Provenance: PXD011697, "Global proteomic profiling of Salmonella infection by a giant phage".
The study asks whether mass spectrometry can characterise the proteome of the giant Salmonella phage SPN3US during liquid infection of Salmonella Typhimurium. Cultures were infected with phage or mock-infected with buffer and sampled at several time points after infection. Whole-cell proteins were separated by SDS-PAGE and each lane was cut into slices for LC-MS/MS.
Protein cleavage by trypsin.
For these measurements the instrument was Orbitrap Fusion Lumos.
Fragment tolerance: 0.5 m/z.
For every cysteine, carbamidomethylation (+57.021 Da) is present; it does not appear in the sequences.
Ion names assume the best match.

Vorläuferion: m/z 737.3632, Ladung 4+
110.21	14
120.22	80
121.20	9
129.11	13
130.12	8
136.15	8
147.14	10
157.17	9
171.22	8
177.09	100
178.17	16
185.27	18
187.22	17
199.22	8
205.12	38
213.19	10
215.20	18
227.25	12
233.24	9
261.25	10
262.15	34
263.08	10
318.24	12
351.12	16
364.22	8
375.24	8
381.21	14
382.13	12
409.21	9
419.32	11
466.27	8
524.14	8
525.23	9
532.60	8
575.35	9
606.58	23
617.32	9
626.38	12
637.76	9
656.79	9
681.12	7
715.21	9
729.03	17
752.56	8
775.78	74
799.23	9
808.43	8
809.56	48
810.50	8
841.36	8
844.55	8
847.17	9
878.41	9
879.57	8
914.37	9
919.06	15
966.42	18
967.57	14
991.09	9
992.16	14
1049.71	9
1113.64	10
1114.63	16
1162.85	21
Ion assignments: 147.14 y1 +K | 351.12 y3 +GF | 466.27 y4 +N[Deamidated] | 808.43 y7 +IQT | 966.42 y9 +SA | 1113.64 y10 +F | 532.60 y14 3+ | 992.16 y18 2+ | 1049.71 y19 2+ +D | 1162.85 y21 2+ +PE | 775.78 y21 3+ | 809.56 y22 3+ +T | 205.12 b2 +GF | 262.15 b3 +G | 409.21 b4 +F | 799.23 b15 2+ | 991.09 b18 2+ +VHF | 129.11 y1-H2O | 177.09 a2 | 381.21 a4 | 110.21 immonium H | 120.22 immonium F | 967.57 y9 iso1
First choice: GFGFITPEDGSKDVFVHFSAIQTN[Deamidated]GFK
Confidence: fairly high
Mods: deamidation on N24
Precursor mass error: +0.0 ppm
Matched intensity: 57%
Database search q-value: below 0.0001
Neutral mass: 2945.424 Da